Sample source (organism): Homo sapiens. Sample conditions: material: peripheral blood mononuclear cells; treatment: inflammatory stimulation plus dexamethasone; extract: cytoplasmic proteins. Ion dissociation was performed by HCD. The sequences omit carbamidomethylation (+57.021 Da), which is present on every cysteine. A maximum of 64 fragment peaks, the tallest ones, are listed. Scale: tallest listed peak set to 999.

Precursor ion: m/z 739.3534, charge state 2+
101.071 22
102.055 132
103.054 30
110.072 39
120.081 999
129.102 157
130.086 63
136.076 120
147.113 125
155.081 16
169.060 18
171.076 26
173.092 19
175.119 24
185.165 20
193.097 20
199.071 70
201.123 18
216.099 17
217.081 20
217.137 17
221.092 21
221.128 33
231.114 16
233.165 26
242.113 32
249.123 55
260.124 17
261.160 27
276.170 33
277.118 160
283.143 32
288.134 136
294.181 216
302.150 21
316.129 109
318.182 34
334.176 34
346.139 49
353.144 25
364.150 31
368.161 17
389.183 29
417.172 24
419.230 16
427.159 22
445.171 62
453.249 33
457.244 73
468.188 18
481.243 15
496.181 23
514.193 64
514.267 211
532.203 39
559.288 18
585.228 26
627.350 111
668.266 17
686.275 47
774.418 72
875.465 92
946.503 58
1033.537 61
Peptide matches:
- (-17.03)-QGFESATFLGYFK [near certain, 99%]
Monoisotopic mass: 1476.6925 Da
Error: -0.2 ppm
From protein: Gelsolin (GSN, P06396)
Observed mass: 1476.692 Da
Stretches of unproven order: Q1-G2
Identified fragments: 147.113 -> y1 +K, 294.181 -> y2 +F, 457.244 -> y3 +Y, 514.267 -> y4 +G, 627.350 -> y5 +L, 774.418 -> y6 +F, 875.465 -> y7 +T, 946.503 -> y8 +A, 1033.537 -> y9 +S, 169.060 -> b2 +(-17.03)-QG, 316.129 -> b3 +F, 445.171 -> b4 +E, 532.203 -> b5 +S, 129.102 -> y1-H2O, 130.086 -> y1-NH3, 276.170 -> y2-H2O, 427.159 -> b4-H2O, 514.193 -> b5-H2O, 585.228 -> b6-H2O, 686.275 -> b7-H2O, 288.134 -> a3, 155.081 -> AT-H2O internal, 173.092 -> AT internal, 193.097 -> GY-CO internal, 199.071 -> ES-H2O internal, 217.081 -> ES internal, 221.092 -> GY internal, 221.128 -> TF-CO internal, 231.114 -> TF-H2O internal, 233.165 -> FL-CO internal, 242.113 -> SAT-H2O internal, 249.123 -> TF internal, 260.124 -> SAT internal, 261.160 -> FL internal, 277.118 -> FE internal, 318.182 -> FLG internal, 334.176 -> LGY internal, 346.139 -> FES-H2O internal, 364.150 -> FES internal, 368.161 -> GYF internal, 419.230 -> TFLG internal, 481.243 -> FLGY internal, 101.071 -> imm. Q, 102.055 -> imm. E, 120.081 -> imm. F, 136.076 -> imm. Y